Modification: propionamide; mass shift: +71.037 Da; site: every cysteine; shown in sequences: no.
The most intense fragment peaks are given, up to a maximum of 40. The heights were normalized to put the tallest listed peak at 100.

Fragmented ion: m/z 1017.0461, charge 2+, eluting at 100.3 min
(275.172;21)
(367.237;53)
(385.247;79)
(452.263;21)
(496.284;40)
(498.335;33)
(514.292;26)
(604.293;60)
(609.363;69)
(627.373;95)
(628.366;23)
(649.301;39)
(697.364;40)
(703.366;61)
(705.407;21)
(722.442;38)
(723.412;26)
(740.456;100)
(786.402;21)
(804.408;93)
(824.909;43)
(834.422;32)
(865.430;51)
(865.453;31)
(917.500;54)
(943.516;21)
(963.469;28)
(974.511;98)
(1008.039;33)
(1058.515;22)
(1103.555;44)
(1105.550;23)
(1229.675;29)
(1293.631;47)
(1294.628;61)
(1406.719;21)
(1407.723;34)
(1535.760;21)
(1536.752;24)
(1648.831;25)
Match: GLTLIELW[Trp->Kynurenin]EGLTVDDVQK - fairly confident
Mods: oxidation to kynurenine on W8
Molecular formula: C91H149N21O31
Calculated mass: 2032.0728 Da
Precursor mass error: +2.4 ppm
Share of listed intensity explained: 74%
Backbone bonds with an ion: 11 of 17
Protein's organism: Homo sapiens
Precursor neutral mass: 2032.078 Da
Order not shown by the fragments: G1-L4, D14-V16, Q17-K18
Matched peaks: 275.172 = y2, 604.293 = y5, 703.366 = y6, 804.408 = y7, 917.500 = y8, 974.511 = y9, 1103.555 = y10, 1293.631 = y11, 1406.719 = y12, 1535.760 = y13, 1648.831 = y14, 824.909 = y14++, 385.247 = b4, 498.335 = b5, 627.373 = b6, 740.456 = b7, 1229.675 = b11, 786.402 = y7-H2O, 367.237 = b4-H2O, 609.363 = b6-H2O, 722.442 = b7-H2O, 1008.039 = p-H2O++, 1294.628 = y11 13C, 1407.723 = y12 13C, 1536.752 = y13 13C

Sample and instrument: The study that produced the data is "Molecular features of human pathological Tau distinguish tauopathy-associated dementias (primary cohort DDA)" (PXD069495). Biological source: Homo sapiens. Recorded for this sample: material: cerebral cortex; clinical group: chronic traumatic encephalopathy; extract: sarkosyl-insoluble fraction. Proteins were cut into peptides with trypsin. MS instrument: timsTOF Pro.